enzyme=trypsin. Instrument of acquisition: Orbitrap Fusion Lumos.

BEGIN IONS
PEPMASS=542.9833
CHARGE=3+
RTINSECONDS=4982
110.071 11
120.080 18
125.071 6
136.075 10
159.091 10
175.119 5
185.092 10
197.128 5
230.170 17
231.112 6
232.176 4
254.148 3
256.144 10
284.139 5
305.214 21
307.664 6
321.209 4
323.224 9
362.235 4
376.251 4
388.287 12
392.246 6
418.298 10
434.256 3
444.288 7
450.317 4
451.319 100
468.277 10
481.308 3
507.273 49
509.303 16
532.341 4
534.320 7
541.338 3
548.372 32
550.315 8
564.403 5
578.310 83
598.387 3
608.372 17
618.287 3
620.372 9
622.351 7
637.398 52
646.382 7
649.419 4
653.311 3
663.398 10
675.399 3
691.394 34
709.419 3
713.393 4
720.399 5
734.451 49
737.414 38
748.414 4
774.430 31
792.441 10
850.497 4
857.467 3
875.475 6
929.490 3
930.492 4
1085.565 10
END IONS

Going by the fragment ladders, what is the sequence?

Converting the precursor at m/z 542.9833 (3+) to neutral mass gives 1625.928 Da.

Beginning at water plus a proton (19.018), read the y ions from the C-terminus:
y1 451.319: +432.301 = K(+304.21)
y2 637.398: +186.079 = W
y3 734.451: +97.053 = P
Intact peptide (MH+) less the final y ion: 892.48 = an open gap

b-ion ladder, read starting at the N-terminus, from a single proton (1.007):
b1 392.246: +391.239 = S with the terminal +304.21
b2 507.273: +115.027 = D
b3 578.310: +71.037 = A
b4 691.394: +113.084 = L/I
b5 792.441: +101.047 = T

Given the precursor mass, the b ion at 792.441 and the y ion at 734.451 break bonds that are 101.05 apart: T

It matches [TMTpro]-SDALTTPWK[TMTpro], which is 1625.927 Da by calculation. The ladders do not distinguish L from I.

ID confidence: firm
Identified fragments:
mz,ion
451.319,y1
637.398,y2
734.451,y3
392.246,b1
507.273,b2
578.310,b3
691.394,b4
792.441,b5
620.372,y2-NH3
774.430,b5-H2O
875.475,b6-H2O
550.315,a3
663.398,a4
256.144,internal PW-CO
284.139,internal PW
159.091,imm. W
305.214,cleaved tag
Likely also present: [TMTpro]-GFVEIQTPK[TMTpro] (3+), giving b2 509.303, y2 548.372, b3 608.372, y3 649.419, b4 737.414, b5 850.497